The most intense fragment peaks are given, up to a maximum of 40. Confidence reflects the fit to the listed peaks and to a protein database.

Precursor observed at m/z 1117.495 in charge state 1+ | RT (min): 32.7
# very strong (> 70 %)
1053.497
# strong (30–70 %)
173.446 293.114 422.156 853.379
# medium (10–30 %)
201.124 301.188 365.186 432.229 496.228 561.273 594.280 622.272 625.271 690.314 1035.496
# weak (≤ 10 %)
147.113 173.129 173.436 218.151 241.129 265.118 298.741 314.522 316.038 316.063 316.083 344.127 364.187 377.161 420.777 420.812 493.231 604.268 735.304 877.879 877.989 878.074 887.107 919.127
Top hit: TVYEEMM(+15.99)AK (secure)
Modifications: oxidation on M7
Monoisotopic mass: 1116.4831 Da
Explained intensity: 67%
Bond coverage: 7 of 8
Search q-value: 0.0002
Organism: Homo sapiens
Neutral mass: 1116.488 Da
Residues the ladder does not order: T1-V2
Fragment annotation:
1053.497,p-CH4SO
422.156,internal-YEE
853.379,y(7)-CH4SO
432.229,y(4)-CH4SO
301.188,y(3)-CH4SO
622.272,b(5)
496.228,y(4)
201.124,b(2)
625.271,y(5)
365.186,y(3)
561.273,y(5)-CH4SO
594.280,a(5)
690.314,y(6)-CH4SO
493.231,b(4)
218.151,y(2)
604.268,b(5)-H2O
364.187,b(3)
735.304,b(6)-H2O
147.113,y(1)
173.129,a(2)

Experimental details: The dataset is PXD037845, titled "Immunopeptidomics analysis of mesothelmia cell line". Sampled organism(s): Homo sapiens. A protease was not used on the sample before the peptides were measured. The peptides were measured on Orbitrap Fusion.